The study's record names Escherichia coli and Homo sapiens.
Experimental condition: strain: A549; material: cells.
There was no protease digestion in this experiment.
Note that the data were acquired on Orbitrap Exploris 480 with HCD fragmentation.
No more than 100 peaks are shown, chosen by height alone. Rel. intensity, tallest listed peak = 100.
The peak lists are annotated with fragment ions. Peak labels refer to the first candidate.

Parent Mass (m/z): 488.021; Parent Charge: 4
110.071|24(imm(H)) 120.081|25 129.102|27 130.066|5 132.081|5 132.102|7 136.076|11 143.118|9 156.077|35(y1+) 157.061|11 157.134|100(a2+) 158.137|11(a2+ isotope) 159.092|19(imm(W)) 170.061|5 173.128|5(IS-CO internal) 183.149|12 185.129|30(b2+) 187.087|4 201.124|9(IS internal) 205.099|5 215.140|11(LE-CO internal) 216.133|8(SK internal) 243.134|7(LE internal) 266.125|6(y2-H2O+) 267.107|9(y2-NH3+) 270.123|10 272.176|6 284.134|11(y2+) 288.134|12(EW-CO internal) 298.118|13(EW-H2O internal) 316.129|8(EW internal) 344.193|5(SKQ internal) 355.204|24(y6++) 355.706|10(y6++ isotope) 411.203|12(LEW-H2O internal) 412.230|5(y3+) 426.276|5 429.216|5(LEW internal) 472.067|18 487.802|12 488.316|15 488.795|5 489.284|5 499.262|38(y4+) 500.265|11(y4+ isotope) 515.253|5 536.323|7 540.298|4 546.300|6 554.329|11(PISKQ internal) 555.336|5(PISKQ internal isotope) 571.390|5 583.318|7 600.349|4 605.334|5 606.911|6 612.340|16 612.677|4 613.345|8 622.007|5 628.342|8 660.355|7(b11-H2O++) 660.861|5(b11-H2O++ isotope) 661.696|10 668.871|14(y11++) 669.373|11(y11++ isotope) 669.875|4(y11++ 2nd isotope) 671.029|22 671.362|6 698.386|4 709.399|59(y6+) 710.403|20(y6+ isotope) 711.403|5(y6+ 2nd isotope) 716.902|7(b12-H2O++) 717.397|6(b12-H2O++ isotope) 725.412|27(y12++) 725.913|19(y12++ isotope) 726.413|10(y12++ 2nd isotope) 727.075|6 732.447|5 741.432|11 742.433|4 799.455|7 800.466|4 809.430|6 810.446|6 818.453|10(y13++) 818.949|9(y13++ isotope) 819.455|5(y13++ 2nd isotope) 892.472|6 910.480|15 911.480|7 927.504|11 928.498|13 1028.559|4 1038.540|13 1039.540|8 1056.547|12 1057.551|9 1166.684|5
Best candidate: ALEWLIRETQPISKQH [99%]
Theoretical neutral mass: 1948.0530 Da; Bond coverage: 9 of 15; Protein: Xaa-Pro aminopeptidase 1 (XPNPEP1, Q9NQW7); Location: 608-623; Organism: Homo sapiens; Precursor neutral mass: 1948.055 Da; Order not shown by the fragments: A1-L2, I6-Q10, P11-I12